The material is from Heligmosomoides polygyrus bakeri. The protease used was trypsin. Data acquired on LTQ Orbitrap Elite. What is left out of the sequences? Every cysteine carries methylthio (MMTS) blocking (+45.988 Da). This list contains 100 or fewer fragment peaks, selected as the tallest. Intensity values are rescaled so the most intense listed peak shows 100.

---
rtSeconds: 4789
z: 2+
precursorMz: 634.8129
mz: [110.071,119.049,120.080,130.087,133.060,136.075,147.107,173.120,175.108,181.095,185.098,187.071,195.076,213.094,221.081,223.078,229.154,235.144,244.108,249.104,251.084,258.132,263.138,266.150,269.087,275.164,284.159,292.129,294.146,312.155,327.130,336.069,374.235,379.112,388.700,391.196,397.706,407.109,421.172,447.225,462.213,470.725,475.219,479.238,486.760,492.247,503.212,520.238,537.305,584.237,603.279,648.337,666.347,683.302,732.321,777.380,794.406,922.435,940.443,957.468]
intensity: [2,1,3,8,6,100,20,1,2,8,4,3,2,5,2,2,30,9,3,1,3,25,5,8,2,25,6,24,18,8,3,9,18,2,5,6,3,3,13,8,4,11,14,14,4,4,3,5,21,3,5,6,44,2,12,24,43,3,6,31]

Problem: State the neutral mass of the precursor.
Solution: 1267.611 Da, from (m/z − 1.00728) × 2.

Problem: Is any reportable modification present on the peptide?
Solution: Yes, the peptide has cyclisation to pyroglutamate on the N-terminus.

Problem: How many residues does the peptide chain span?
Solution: Its length is 10 residues.

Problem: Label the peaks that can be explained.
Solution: 537.305 y4+; 666.347 y5+; 794.406 y6+; 397.706 y6++; 957.468 y7+; 479.238 y7++; 312.155 b3+; 475.219 b4+; 603.279 b5+; 732.321 b6+; 130.087 y1-NH3+; 648.337 y5-H2O+; 777.380 y6-NH3+; 388.700 y6-H2O++; 940.443 y7-NH3+; 470.725 y7-NH3++; 195.076 b2-H2O+; 294.146 b3-H2O+; 284.159 a3+; 447.225 a4+; 235.144 int. VY-CO; 263.138 int. VY; 292.129 int. YQ; 391.196 int. VYQ; 421.172 int. YQE; 492.247 int. TVYQ; 520.238 int. VYQE; 584.237 int. YQEY; 136.075 Imm-Y

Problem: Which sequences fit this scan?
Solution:
- (pyro)-QTVYQEYVQK (high)

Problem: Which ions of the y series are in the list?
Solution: y4, y5, y6 and y7.